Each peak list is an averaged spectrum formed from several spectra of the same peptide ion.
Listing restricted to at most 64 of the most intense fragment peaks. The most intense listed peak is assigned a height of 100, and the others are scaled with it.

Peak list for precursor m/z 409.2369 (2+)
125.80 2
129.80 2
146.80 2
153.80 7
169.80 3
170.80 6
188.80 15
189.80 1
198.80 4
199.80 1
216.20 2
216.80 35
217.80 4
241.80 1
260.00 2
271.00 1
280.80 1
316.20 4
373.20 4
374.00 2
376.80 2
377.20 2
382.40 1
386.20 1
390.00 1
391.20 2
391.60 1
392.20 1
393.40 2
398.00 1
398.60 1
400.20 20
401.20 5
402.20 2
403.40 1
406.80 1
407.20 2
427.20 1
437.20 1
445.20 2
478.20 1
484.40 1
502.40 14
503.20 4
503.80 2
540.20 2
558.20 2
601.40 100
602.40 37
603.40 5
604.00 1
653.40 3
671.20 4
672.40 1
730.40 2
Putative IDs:
1. SEVEILK: very strong, 99%
Calculated monoisotopic mass: 816.4593 Da | Matched intensity: 73%
Peak annotations:
188.80 → a2
216.80 → b2
316.20 → b3
373.20 → y3
400.20 → p-H2O++
502.40 → y4
503.20 → y4 13C
601.40 → y5
602.40 → y5 13C
653.40 → b6-H2O
671.20 → b6

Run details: Source species: Danio rerio. Fragmented using CID. Fragment m/z values are accurate only to about 0.5.